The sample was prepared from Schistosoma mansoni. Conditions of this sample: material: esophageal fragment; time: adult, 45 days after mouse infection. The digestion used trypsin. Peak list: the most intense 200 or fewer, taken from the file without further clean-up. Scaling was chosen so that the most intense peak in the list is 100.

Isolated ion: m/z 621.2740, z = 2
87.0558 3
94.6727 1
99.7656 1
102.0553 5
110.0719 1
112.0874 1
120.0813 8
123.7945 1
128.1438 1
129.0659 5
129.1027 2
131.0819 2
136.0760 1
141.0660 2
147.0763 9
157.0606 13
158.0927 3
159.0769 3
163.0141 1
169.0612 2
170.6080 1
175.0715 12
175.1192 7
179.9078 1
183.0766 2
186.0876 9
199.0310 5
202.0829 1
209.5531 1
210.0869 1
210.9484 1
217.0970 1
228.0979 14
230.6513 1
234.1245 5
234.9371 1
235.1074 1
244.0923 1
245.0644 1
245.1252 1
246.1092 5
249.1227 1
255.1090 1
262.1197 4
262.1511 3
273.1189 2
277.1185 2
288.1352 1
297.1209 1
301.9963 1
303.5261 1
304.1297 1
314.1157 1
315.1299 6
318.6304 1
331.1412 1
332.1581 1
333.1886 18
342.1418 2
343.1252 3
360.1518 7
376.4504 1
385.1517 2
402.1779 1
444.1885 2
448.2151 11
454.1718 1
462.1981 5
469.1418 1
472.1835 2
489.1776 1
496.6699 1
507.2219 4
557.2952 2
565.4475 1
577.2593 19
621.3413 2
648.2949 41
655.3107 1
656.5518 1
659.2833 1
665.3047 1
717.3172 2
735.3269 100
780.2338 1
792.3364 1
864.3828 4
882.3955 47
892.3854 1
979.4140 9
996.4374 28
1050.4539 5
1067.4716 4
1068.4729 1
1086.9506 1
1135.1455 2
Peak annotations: imm N 87.0558 | imm E 102.0553 | imm R-NH3 112.0874 | imm F 120.0813 | SA-CO internal 131.0819 | SA-H2O internal 141.0660 | a2 147.0763 | b2-H2O 157.0606 | y1-NH3 158.0927 | SA internal 159.0769 | b2 175.0715 | y1 175.1192 | AN internal 186.0876 | FS-H2O internal 217.0970 | b3-H2O 228.0979 | NF-CO internal 234.1245 | FS internal 235.1074 | y2-NH3 245.1252 | b3 246.1092 | SAN-H2O internal 255.1090 | NF internal 262.1197 | y2 262.1511 | SAN internal 273.1189 | a4 332.1581 | y3 333.1886 | b4-H2O 342.1418 | b4-NH3 343.1252 | b4 360.1518 | y4 448.2151 | b5 507.2219 | y5 577.2593 | y6 648.2949 | y7-H2O 717.3172 | y7 735.3269 | y8-H2O 864.3828 | y8 882.3955 | y9-NH3 979.4140 | y9 996.4374 | y10-NH3 1050.4539 | y10 1067.4716 | y10 iso1 1068.4729
What it could be:
  SSANFSAEDASR | secure
PTMs: none; From protein: LTD domain-containing protein (A0A5K4FFR4)